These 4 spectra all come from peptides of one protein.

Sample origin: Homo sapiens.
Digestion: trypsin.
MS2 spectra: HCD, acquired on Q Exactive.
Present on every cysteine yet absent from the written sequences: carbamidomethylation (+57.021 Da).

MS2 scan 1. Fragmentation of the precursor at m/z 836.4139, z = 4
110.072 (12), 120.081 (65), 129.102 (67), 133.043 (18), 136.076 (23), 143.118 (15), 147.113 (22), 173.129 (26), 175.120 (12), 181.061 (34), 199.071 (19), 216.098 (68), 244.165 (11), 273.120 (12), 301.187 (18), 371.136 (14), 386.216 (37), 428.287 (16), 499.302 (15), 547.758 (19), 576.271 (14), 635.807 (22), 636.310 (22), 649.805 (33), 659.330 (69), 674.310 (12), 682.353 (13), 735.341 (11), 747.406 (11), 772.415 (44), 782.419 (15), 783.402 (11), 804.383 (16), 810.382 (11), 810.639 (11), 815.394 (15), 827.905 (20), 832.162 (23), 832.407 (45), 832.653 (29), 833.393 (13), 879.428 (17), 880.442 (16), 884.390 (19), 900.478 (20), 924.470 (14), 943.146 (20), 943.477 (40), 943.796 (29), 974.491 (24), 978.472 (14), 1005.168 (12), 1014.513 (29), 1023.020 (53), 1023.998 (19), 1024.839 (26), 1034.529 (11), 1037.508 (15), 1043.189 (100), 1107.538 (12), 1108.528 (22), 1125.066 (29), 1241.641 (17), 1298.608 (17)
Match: SQGGWGHRLDGFPPGRPSPDNLNQICLPNR, firm, 99%
Peak labels: 175.12 y1; 386.22 y3; 499.30 y4; 659.33 y5; 772.42 y6; 900.48 y7; 1014.51 y8; 1241.64 y10; 974.49 y17^2+; 1023.02 y18^2+; 682.35 y18^3+; 1125.07 y20^2+; 943.15 y25^3+; 1005.17 y26^3+; 1043.19 y28^3+; 216.10 b2; 273.12 b3; 547.76 b10^2+; 576.27 b11^2+; 1298.61 b12; 649.81 b12^2+; 1108.53 b21^2+; 199.07 b2-NH3; 832.16 prec-NH3^4+; 110.07 immonium H; 120.08 immonium F; 133.04 immonium C(cam); 832.41 prec-NH3^4+ 13C; 832.65 prec-NH3^4+ 13C2; 943.48 y25^3+ 13C

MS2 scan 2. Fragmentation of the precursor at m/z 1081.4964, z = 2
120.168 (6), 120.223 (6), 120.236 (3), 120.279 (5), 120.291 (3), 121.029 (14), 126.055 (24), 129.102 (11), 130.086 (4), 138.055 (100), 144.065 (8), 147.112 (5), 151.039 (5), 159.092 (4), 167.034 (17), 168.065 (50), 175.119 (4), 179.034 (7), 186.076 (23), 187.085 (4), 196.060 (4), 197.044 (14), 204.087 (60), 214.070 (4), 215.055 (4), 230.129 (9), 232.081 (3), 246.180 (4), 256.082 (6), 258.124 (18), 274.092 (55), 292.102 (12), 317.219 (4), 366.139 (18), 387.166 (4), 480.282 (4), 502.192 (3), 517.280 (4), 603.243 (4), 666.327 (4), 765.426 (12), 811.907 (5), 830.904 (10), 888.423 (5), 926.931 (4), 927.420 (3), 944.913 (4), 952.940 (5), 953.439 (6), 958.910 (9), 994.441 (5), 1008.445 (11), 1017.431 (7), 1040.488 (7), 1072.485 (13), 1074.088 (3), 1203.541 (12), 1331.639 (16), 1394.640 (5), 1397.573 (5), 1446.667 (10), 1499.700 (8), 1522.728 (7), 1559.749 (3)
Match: AWEDTLDKYCDREYAVK, firm, 99%
Peak labels: 147.11 y1; 246.18 y2; 317.22 y3; 480.28 y4; 765.43 y6; 1040.49 y8; 1203.54 y9; 1331.64 y10; 666.33 y10^2+; 1446.67 y11; 1559.75 y12; 830.90 y13^2+; 888.42 y14^2+; 952.94 y15^2+; 258.12 b2; 387.17 b3; 502.19 b4; 603.24 b5; 1397.57 b11; 958.91 b15^2+; 1008.45 b16^2+; 129.10 y1-H2O; 130.09 y1-NH3; 230.13 a2; 1072.49 prec-H2O^2+; 159.09 immonium W; 953.44 y15^2+ 13C

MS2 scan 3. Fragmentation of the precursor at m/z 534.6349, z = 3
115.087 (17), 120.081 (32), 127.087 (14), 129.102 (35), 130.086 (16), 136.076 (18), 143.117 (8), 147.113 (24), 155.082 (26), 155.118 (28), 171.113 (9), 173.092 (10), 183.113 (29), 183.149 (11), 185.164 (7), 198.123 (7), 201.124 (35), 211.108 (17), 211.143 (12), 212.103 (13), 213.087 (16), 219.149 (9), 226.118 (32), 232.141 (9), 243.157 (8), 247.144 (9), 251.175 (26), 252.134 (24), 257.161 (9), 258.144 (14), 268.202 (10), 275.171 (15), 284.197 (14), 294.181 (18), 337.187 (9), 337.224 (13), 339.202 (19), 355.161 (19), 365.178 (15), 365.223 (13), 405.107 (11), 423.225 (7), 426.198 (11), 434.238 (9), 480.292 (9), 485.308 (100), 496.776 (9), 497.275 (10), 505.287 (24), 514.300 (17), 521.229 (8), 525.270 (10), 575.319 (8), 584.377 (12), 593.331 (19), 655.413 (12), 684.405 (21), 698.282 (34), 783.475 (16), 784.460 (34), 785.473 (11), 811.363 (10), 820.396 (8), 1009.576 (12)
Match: EVGPPLPQEAVPLQK, firm, 99%
Peak labels: 147.11 y1; 275.17 y2; 485.31 y4; 243.16 y4^2+; 584.38 y5; 655.41 y6; 784.46 y7; 1009.58 y9; 505.29 y9^2+; 593.33 b6; 129.10 y1-H2O; 130.09 y1-NH3; 257.16 y2-H2O; 496.78 y9-NH3^2+; 211.11 b2-H2O; 365.18 b4-H2O; 575.32 b6-H2O; 201.12 a2; 258.14 a3; 252.13 internal-GPP; 339.20 internal-LPQ; 355.16 internal-PQE; 426.20 internal-PQEA; 525.27 internal-PQEAV; 497.28 y9-NH3^2+ 13C

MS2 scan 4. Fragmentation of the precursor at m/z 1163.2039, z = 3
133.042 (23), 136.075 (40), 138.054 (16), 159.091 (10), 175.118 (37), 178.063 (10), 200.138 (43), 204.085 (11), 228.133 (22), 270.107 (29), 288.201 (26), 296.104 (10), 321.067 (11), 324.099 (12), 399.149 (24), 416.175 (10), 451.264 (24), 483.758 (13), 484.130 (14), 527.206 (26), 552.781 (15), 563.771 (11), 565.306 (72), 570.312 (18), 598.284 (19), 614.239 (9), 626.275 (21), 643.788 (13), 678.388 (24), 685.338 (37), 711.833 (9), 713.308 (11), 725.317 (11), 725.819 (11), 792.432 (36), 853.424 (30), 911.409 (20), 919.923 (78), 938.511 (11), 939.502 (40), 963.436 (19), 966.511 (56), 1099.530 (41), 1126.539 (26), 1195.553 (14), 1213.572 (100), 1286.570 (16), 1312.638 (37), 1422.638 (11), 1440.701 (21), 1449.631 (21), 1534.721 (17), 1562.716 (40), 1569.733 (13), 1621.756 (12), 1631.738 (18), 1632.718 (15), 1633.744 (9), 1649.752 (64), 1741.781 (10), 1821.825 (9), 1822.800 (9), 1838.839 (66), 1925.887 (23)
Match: NIWRDPALCCYLSPGDEQVNCFNINYLR, firm, 99%
Peak labels: 175.12 y1; 288.20 y2; 451.26 y3; 565.31 y4; 678.39 y5; 792.43 y6; 939.50 y7; 1099.53 y8; 1213.57 y9; 1312.64 y10; 1440.70 y11; 1569.73 y12; 1741.78 y14; 1838.84 y15; 919.92 y15^2+; 1925.89 y16; 963.44 y16^2+; 228.13 b2; 570.31 b4; 685.34 b5; 853.42 b7; 966.51 b8; 483.76 b8^2+; 1126.54 b9; 563.77 b9^2+; 1286.57 b10; 643.79 b10^2+; 1449.63 b11; 725.32 b11^2+; 1562.72 b12; 1649.75 b13; 1821.83 y15-NH3; 911.41 y15-NH3^2+; 1631.74 b13-H2O; 1632.72 b13-NH3; 200.14 a2; 938.51 a8; 1534.72 a12; 1621.76 a13; 270.11 internal-PGD; 296.10 internal-CY-CO; 321.07 internal-CC; 324.10 internal-CY; 399.15 internal-PGDE; 484.13 internal-CCY; 527.21 internal-PGDEQ; 626.28 internal-PGDEQV; 133.04 immonium C(cam); 136.08 immonium Y; 159.09 immonium W; 725.82 b11^2+ 13C

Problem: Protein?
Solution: Extracellular matrix protein 1 (ECM1, Q16610).

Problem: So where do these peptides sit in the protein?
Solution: EVGPPLPQEAVPLQK (101-115), SQGGWGHRLDGFPPGRPSPDNLNQICLPNR (156-185), AWEDTLDKYCDREYAVK (361-377), NIWRDPALCCYLSPGDEQVNCFNINYLR (478-505).

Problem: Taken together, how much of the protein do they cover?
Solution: 90 of its 540 residues (17%).